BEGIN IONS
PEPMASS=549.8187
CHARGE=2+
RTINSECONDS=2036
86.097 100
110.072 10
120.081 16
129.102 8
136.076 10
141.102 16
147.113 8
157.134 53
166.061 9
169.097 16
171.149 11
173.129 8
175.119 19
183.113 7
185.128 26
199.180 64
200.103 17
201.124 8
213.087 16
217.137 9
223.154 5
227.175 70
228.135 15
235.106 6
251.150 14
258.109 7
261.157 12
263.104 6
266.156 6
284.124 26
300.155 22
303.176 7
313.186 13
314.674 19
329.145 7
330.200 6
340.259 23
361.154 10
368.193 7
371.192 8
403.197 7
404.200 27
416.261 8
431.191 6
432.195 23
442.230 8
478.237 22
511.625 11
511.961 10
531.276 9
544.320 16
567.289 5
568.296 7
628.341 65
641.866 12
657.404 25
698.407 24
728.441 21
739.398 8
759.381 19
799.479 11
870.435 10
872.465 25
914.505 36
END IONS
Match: ALDAALQIQR (prob. 99%)
Mods: none | Monoisotopic mass: 1097.6193 Da | Precursor mass error: +3.2 ppm | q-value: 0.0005 | Observed mass: 1097.623 Da | Residues whose order the peaks leave open: A1-L2
Marked peaks: 86.097: imm(L/I); 157.134: a2; 175.119: y1; 185.128: b2; 258.109: internal DAA; 300.155: b3; 303.176: y2; 313.186: internal ALQ; 371.192: b4; 416.261: y3; 442.230: b5; 544.320: y4; 657.404: y5; 728.441: y6; 799.479: y7; 914.505: y8

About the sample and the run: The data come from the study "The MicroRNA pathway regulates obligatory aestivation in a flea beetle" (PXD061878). The specimen is from Psylliodes chrysocephalus. Sample details: material: whole body, adult females (pool of 4). Enzymatic digestion was performed using trypsin. Instrument: Q Exactive; fragmentation: HCD.